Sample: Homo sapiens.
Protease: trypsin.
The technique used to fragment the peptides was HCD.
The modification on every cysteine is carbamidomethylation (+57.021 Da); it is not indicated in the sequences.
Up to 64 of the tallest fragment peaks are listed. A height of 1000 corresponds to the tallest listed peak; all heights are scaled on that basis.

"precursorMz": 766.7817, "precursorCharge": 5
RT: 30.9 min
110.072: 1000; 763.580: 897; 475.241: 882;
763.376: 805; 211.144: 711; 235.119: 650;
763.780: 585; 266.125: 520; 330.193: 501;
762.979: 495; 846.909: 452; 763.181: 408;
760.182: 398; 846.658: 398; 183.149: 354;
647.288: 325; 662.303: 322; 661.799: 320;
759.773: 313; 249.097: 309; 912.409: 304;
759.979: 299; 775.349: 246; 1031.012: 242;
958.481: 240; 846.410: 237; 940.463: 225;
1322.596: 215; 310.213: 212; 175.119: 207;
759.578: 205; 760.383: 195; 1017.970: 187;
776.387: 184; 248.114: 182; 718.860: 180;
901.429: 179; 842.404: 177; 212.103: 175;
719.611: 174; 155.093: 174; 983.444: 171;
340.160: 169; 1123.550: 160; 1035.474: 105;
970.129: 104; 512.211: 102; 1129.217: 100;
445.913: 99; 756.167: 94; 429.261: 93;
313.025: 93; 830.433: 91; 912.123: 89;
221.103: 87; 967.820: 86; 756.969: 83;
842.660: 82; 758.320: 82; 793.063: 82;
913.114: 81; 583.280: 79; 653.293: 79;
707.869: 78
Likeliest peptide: HPLVPNQGDHSAHLPRPQQHFLPNQAHQGDHYR selected as M+1
Est. probability: 90%
Next best: none
Mods: none
Protein match: Angiomotin (AMOT, Q4VCS5)
Species: Homo sapiens
Order taken from the database: H1-P2, L3-D9, S11-L22, P23-Q25, G29-D30, H31-Y32
Peak identities:
110.072: 1000 <immonium H>; 763.580: 897 <precursor-NH3^5 2nd isotope>; 475.241: 882 <y3+>;
763.376: 805 <precursor-NH3^5 isotope>; 211.144: 711 <n/a>; 235.119: 650 <b2+>;
763.780: 585 <precursor-NH3^5 3rd isotope>; 266.125: 520 <n/a>; 330.193: 501 <b3-H2O+>;
762.979: 495 <precursor-H2O^5>; 846.909: 452 <n/a>; 763.181: 408 <precursor-NH3^5>;
760.182: 398 <n/a>; 846.658: 398 <n/a>; 183.149: 354 <n/a>;
647.288: 325 <y5+>; 662.303: 322 <y11++ isotope>; 661.799: 320 <y11++>;
759.773: 313 <n/a>; 249.097: 309 <n/a>; 912.409: 304 <y7+>;
759.979: 299 <n/a>; 775.349: 246 <y6+>; 1031.012: 242 <n/a>;
958.481: 240 <b9+>; 846.410: 237 <n/a>; 940.463: 225 <b9-H2O+>;
1322.596: 215 <y11+>; 310.213: 212 <int PLV>; 175.119: 207 <y1+>;
759.578: 205 <n/a>; 760.383: 195 <n/a>; 1017.970: 187 <n/a>;
776.387: 184 <n/a>; 248.114: 182 <n/a>; 718.860: 180 <n/a>;
901.429: 179 <n/a>; 842.404: 177 <n/a>; 212.103: 175 <n/a>;
719.611: 174 <n/a>; 155.093: 174 <n/a>; 983.444: 171 <y8+>;
340.160: 169 <int PNQ>; 1123.550: 160 <n/a>; 1035.474: 105 <n/a>;
970.129: 104 <n/a>; 512.211: 102 <int PNQGD>; 1129.217: 100 <n/a>;
445.913: 99 <n/a>; 756.167: 94 <n/a>; 429.261: 93 <b4-H2O+>;
313.025: 93 <n/a>; 830.433: 91 <n/a>; 912.123: 89 <y23+++>;
221.103: 87 <n/a>; 967.820: 86 <n/a>; 756.969: 83 <n/a>;
842.660: 82 <n/a>; 758.320: 82 <y6-NH3+>; 793.063: 82 <n/a>;
913.114: 81 <n/a>; 583.280: 79 <n/a>; 653.293: 79 <y11-NH3++>;
707.869: 78 <n/a>